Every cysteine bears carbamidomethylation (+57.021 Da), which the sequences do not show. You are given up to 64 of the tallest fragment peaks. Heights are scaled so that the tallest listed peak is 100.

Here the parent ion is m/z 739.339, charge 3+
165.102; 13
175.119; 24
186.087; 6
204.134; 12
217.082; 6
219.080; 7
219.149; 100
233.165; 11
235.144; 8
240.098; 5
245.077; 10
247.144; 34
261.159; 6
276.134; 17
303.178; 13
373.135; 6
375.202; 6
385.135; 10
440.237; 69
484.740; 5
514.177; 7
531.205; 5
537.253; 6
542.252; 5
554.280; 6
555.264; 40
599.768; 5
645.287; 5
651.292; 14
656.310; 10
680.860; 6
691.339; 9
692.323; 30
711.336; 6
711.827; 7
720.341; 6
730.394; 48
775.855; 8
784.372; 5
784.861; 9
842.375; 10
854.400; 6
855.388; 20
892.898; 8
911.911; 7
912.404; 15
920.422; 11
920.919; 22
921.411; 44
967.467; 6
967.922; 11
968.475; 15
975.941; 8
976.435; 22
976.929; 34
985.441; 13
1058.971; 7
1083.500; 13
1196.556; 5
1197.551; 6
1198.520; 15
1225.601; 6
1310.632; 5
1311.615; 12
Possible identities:
* VFQGTDEQLN[+0.9840]DLYHN[+0.9840]HQR - high, 99%
Mods: deamidation on N10 and deamidation on N15
Molecular formula: C95H138N28O34
Calculated mass: 2214.9930 Da
Explained intensity: 71%
Source protein: DNA repair protein RAD50 (RAD50, Q92878)
Position in protein: 296-313
Protein's organism: Homo sapiens
Neutral mass: 2214.995 Da
Labelled peaks: 175.119 y1 | 186.087 int(QG) | 217.082 int(TD) | 219.149 a2 | 245.077 int(DE) | 247.144 b2 | 276.134 int(FQ) | 303.178 y2 | 373.135 int(DEQ) | 375.202 b3 | 440.237 y3 | 484.740 y7^2+ | 537.253 y4-18 | 542.252 y8^2+ | 555.264 y4 | 599.768 y9^2+ | 656.310 y10^2+ | 692.323 y5 | 711.336 y11-18^2+ | 711.827 y11-17^2+ | 720.341 y11^2+ | 775.855 y12-18^2+ | 784.861 y12^2+ | 842.375 y13^2+ | 855.388 y6 | 892.898 y14^2+ | 912.404 y15-18^2+ | 921.411 y15^2+ | 968.475 y7 | 976.435 y16-18^2+ | 976.929 y16-17^2+ | 985.441 y16^2+ | 1058.971 y17^2+ | 1083.500 y8 | 1198.520 y9 | 1311.615 y10

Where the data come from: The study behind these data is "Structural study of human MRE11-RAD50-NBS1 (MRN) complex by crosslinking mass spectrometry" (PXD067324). Source organism: Homo sapiens. MRN (Expi293F) with 80 bp dsDNA, ATP and ATM crosslinked with BS3, SDS-PAGE, in-gel trypsin digestion, C18 StageTips; EASY-nLC 1200 55 cm C18 column, Orbitrap Exploris 480 DDA top10, stepped HCD; xiSEARCH crosslink search. Digestion of the proteins employed trypsin. The measurements were made on Orbitrap Exploris 480. Note that fragments of known charge are reported as if singly charged.